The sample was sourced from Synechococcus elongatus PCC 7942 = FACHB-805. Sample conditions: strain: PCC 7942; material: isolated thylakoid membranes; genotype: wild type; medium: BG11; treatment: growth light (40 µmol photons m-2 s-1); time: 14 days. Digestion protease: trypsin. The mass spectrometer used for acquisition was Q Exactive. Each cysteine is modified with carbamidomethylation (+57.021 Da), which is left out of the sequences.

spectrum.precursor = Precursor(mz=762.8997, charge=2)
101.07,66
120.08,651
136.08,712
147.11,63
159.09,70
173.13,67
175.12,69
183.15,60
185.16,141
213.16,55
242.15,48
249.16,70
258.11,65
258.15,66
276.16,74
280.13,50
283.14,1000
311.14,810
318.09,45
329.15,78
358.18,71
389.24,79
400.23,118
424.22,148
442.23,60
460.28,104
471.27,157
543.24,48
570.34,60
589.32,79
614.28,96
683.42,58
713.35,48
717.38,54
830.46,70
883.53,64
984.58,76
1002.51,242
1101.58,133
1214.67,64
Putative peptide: FYLVGDIQEAIEK
Confidence: very strong
Calculated mass: 1523.7872 Da
Intensity explained: 80%
Protein: ATP synthase subunit beta (atpD, Q31KS4)
Neutral mass: 1523.785 Da
Peptide ends: one end was not made by the enzyme
Assignments:
- 101.07: imm(Q)
- 120.08: imm(F)
- 136.08: imm(Y)
- 147.11: y1
- 185.16: LV-CO internal
- 213.16: LV internal
- 242.15: IQ internal
- 258.11: QE internal
- 258.15: y2-H2O
- 276.16: y2
- 283.14: a2
- 311.14: b2
- 329.15: QEA internal
- 389.24: y3
- 424.22: b3
- 442.23: IQEA internal
- 460.28: y4
- 589.32: y5
- 717.38: y6
- 830.46: y7
- 1002.51: y9
- 1101.58: y10
- 1214.67: y11